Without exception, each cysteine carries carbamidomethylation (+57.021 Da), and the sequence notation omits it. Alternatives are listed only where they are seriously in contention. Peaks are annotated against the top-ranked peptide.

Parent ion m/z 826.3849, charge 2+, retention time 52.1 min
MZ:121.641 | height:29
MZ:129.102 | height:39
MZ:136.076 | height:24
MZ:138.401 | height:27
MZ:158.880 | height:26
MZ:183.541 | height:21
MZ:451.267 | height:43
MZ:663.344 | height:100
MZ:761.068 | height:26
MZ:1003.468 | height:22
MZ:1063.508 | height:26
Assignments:
Imm-Y	136.08
y3	451.27
y5	663.34
y9	1063.51
Peptide call: [Gln->pyro-Glu]-QKAYDDGIDPDYIR (confidence 60%)

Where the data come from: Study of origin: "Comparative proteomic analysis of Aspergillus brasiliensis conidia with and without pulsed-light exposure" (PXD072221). The sample comes from Aspergillus brasiliensis CBS 101740. Sample conditions: strain: CBS 101740; material: conidia; treatment: untreated control; dose: 0 J/cm2. Enzymatic digestion was performed using trypsin. Note that the instrument was Q Exactive HF.